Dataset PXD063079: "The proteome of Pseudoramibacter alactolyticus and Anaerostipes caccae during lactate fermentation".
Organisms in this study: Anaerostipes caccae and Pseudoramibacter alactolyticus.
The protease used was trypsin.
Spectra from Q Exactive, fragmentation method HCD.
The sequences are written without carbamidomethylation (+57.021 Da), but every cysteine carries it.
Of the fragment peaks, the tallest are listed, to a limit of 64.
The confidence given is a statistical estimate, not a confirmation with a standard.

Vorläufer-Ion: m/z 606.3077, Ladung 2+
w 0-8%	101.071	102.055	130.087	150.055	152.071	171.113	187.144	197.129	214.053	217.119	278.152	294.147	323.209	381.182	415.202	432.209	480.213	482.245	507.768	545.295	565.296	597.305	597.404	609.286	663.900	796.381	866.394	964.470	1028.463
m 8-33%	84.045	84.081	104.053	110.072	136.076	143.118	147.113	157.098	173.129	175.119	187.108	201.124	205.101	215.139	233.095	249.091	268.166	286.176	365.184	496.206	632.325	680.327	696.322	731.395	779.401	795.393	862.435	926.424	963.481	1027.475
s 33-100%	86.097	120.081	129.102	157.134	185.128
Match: ALTMVSLDSM(ox)K
Confidence in the match: 0.80
Competing matches: ALTM(ox)VSLDSMK (prob. 0.20)
The site of the modification is ambiguous.
Source protein: Pyruvate:ferredoxin oxidoreductase (nifJ, B0MBA7)
Observed mass: 1210.601 Da
Labelled peaks, taking the likeliest candidate: {"y1": 147.113, "y2": 294.147, "y3": 381.182, "y4": 496.206, "y5": 609.286, "y6": 696.322, "y7": 795.393, "y8": 926.424, "y9": 1027.475, "b2": 185.128, "b3": 286.176, "y1-H2O": 129.102, "y1-NH3": 130.087, "y4-CH4SO": 432.209, "y5-CH4SO": 545.295, "y6-CH4SO": 632.325, "y7-CH4SO": 731.395, "y8-CH4SO": 862.435, "y9-CH4SO": 963.481, "b3-H2O": 268.166, "a2": 157.134, "precursor-H2O^2": 597.305, "internal SL-CO": 173.129, "internal VS": 187.108, "internal LT-CO": 187.144, "internal LT-H2O": 197.129, "internal SL": 201.124, "internal TM-CO": 205.101, "internal LT": 215.139, "internal TM": 233.095, "K-NH3 immonium": 84.081, "L/I immonium": 86.097, "M immonium": 104.053}